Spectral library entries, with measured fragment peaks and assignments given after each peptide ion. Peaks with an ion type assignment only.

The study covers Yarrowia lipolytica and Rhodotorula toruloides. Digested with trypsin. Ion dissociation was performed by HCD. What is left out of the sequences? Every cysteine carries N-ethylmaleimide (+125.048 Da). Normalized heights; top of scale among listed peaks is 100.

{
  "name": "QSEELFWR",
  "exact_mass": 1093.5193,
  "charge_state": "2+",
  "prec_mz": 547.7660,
  "mz_values": [538.761,508.266,361.197,621.350,879.438,120.080,750.391,457.156,966.465,175.118,732.382,328.113,241.081,199.070,259.091,216.097,861.429],
  "intensity_values": [100,36,22,21,20,17,16,12,10,9,7,6,5,4,4,4,4],
  "label": ["precursor-H2O++","y3","y2","y4","y6","imm(F)","y5","b4-NH3","y7","y1","y5-H2O","b3-NH3","int(EE-H2O)","b2-NH3","int(EE)","b2","y6-H2O"]
}
Assignment confidence: confident, 99%